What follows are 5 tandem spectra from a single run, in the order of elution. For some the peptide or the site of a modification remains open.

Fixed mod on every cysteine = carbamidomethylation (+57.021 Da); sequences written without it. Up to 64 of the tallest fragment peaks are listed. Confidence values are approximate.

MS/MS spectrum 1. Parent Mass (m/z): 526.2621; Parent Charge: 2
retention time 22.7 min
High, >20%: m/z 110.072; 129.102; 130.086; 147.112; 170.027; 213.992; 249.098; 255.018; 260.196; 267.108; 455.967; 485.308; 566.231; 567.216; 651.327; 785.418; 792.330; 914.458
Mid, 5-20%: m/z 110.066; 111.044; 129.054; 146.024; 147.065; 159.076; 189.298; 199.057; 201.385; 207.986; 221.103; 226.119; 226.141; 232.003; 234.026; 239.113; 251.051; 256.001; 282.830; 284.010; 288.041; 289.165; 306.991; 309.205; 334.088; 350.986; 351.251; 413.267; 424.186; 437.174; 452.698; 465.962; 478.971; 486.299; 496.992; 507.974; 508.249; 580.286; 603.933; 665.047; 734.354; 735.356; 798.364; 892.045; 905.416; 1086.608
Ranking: {"HEANN[+0.9840]PQLK": "80%", "HEAN[+0.9840]NPQLK": "15%"}
The fragments leave the site open.
Organism: Homo sapiens
Ions assigned (first sequence):
- y1, 147.112
- y2, 260.196
- y4, 485.308
- y7, 785.418
- y8, 914.458
- b2, 267.108
- b5, 567.216
- b7, 792.330
- b8, 905.416
- y1-H2O, 129.102
- y1-NH3, 130.086
- b2-H2O, 249.098
- a2, 239.113
- int. PQ, 226.119
- imm(H), 110.072

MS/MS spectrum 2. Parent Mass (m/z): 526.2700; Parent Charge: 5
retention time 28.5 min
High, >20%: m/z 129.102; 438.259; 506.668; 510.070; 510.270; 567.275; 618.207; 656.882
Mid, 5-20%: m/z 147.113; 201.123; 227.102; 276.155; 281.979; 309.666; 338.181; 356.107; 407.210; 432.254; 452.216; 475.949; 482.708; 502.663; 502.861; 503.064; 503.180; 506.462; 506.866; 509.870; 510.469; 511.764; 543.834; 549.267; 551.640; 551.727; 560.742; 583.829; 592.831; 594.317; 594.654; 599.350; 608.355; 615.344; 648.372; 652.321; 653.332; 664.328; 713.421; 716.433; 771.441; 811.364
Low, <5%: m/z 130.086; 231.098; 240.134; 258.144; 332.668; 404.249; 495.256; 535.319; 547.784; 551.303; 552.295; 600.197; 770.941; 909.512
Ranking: {"ETKPEPM[+15.9949]EEDLPENKKQALKEK": "90%"}
Backbone bonds with an ion: 10 of 21
Organism: Homo sapiens
Ions assigned:
- y1, 147.113
- y2, 276.155
- y3, 404.249
- y6, 716.433
- y9^2, 543.834
- y10^2, 608.355
- y11^2, 656.882
- y11^3, 438.259
- y12^2, 713.421
- y12^3, 475.949
- y13^2, 770.941
- b2, 231.098
- y1-H2O, 129.102
- y1-NH3, 130.086
- y2-H2O, 258.144
- y9-NH3^2, 535.319
- y10-H2O^2, 599.350
- y11-NH3^2, 648.372
- b5-H2O, 567.275
- b6-H2O, 664.328
- b6-H2O^2, 332.668
- b7-H2O, 811.364
- int. PE, 227.102
- int. EPM[+15.9949]E, 503.180
- int. PM[+15.9949]EED, 618.207

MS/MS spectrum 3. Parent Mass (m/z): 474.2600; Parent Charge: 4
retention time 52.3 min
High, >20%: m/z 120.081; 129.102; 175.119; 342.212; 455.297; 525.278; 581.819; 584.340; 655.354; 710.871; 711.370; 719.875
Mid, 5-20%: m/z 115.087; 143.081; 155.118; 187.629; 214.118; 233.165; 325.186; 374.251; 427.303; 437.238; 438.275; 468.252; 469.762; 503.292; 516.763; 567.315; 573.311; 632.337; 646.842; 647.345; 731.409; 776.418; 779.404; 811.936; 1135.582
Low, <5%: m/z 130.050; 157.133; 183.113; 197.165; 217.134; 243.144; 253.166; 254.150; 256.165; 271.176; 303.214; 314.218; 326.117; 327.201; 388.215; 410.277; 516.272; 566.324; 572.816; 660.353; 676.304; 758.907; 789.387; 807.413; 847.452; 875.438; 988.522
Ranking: {"KAAALEFLNRFEEAKR with an M+1 precursor": "90%"}
Backbone bonds with an ion: 14 of 15
Organism: Homo sapiens
Ions assigned:
- y1, 175.119
- y2, 303.214
- y3, 374.251
- y3^2, 187.629
- y4, 503.292
- y5, 632.337
- y6, 779.404
- y7^2, 468.252
- y8^2, 525.278
- y9^2, 581.819
- y9^3, 388.215
- y10^2, 655.354
- y10^3, 437.238
- y11^2, 719.875
- y12^2, 776.418
- y13^2, 811.936
- y14^2, 847.452
- b3, 271.176
- b4, 342.212
- b5, 455.297
- b6, 584.340
- b7, 731.409
- y4-H2O^2, 243.144
- y8-H2O^2, 516.272
- y8-NH3^2, 516.763
- y9-H2O^2, 572.816
- y9-NH3^2, 573.311
- y10-NH3^2, 646.842
- y11-H2O^2, 710.871
- b2-NH3, 183.113
- b3-H2O, 253.166
- b3-NH3, 254.150
- b4-NH3, 325.186
- b5-NH3, 438.275
- b6-H2O, 566.324
- b6-NH3, 567.315
- a4, 314.218
- a5, 427.303
- precursor-NH3^4, 469.762
- int. AA-CO, 115.087
- int. AA, 143.081
- int. AAA, 214.118
- int. AAL, 256.165
- int. AAAL, 327.201
- imm(F), 120.081
- y10-NH3^2+i, 647.345
- y11-H2O^2+i, 711.370

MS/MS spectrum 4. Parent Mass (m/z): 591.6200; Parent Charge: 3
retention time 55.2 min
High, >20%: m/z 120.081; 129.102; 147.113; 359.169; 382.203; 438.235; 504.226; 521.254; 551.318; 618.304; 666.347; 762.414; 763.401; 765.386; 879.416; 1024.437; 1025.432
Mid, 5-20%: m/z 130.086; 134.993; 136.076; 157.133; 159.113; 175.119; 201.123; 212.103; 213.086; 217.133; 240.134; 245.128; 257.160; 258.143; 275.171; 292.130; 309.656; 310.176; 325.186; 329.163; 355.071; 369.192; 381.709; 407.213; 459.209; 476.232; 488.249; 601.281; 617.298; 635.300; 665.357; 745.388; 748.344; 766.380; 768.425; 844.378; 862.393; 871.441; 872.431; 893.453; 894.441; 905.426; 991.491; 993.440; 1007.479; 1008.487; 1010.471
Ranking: {"KFMNPFNMPN[+0.9840]LYQK": "99%"}
Backbone bonds with an ion: 11 of 13
Organism: Homo sapiens
Ions assigned:
- y1, 147.113
- y2, 275.171
- y3, 438.235
- y4, 551.318
- y5, 666.347
- y6, 763.401
- y6^2, 382.203
- y7, 894.441
- y8, 1008.487
- b3, 407.213
- b4, 521.254
- b5, 618.304
- b5^2, 309.656
- b6, 765.386
- b7, 879.416
- b8, 1010.471
- y1-H2O, 129.102
- y1-NH3, 130.086
- y2-H2O, 257.160
- y2-NH3, 258.143
- b4-NH3, 504.226
- b5-NH3, 601.281
- b6-NH3, 748.344
- b7-NH3, 862.393
- b8-NH3, 993.440
- int. NP, 212.103
- int. PN[+0.9840], 213.086
- int. PF-CO, 217.133
- int. PF, 245.128
- int. YQ, 292.130
- int. NPF, 359.169
- int. PN[+0.9840]LYQ, 617.298
- imm(F), 120.081
- imm(Y), 136.076

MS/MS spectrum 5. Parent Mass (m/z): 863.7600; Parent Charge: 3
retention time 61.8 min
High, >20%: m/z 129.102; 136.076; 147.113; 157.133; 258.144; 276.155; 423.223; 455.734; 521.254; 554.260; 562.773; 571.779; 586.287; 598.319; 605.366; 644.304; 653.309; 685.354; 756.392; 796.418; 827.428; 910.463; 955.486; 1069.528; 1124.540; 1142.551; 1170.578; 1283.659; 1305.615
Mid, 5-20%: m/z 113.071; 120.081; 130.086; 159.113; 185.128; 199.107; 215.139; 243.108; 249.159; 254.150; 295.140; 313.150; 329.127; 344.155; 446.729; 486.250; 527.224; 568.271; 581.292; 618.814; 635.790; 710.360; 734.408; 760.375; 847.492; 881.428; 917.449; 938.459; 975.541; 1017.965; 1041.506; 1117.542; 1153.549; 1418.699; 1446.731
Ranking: {"[+42.0106]-AKELDPTNMTYITNQAAVYFEK": "80%", "AK[+42.0106]ELDPTNMTYITNQAAVYFEK": "10%"}
The fragments leave the site open.
Organism: Homo sapiens
Ions assigned (first sequence):
- y1, 147.113
- y2, 276.155
- y3, 423.223
- y4, 586.287
- y5, 685.354
- y6, 756.392
- y7, 827.428
- y8, 955.486
- y9, 1069.528
- y10, 1170.578
- y11, 1283.659
- y12, 1446.731
- y1-H2O, 129.102
- y1-NH3, 130.086
- y2-H2O, 258.144
- y4-H2O, 568.271
- y8-NH3, 938.459
- y10-NH3, 1153.549
- b5-H2O, 581.292
- int. PT, 199.107
- int. IT, 215.139
- int. NQ, 243.108
- int. PTN-H2O, 295.140
- int. PTN, 313.150
- int. TNQ, 344.155
- imm(F), 120.081
- imm(Y), 136.076

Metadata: Organism: Homo sapiens. The sample was digested using trypsin. The technique used to fragment the peptides was HCD.